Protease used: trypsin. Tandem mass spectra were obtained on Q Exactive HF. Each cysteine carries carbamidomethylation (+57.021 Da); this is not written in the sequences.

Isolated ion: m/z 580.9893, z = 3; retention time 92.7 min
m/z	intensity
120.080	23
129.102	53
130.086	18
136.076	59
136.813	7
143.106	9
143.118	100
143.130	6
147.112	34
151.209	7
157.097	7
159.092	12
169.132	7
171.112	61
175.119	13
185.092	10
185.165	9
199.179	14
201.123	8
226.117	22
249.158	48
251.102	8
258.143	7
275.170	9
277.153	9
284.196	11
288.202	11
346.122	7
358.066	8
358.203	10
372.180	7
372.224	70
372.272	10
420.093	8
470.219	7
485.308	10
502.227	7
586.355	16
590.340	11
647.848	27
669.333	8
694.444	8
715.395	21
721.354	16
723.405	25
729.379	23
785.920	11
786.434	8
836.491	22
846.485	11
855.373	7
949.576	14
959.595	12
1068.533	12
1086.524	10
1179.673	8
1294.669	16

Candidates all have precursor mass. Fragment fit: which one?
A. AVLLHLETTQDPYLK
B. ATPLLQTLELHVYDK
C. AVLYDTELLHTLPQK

C. The number of matched b and y ions is 5 for A, 1 for B and 15 for C.

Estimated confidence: confident, 99%
Identified fragments: y1-H2O (129.102) | y1-NH3 (130.086) | imm. Y (136.076) | a2 (143.118) | y1 (147.112) | b2 (171.112) | int(PQ) (226.117) | int(LY-CO) (249.158) | y2-NH3 (258.143) | y2 (275.170) | int(LY) (277.153) | b3 (284.196) | int(DTE) (346.122) | y3 (372.224) | y4 (485.308) | y5 (586.355) | y10 2+ (590.340) | y11 2+ (647.848) | y6 (723.405) | y12 2+ (729.379) | y13 2+ (785.920) | y7 (836.491) | y8 (949.576) | y10 (1179.673)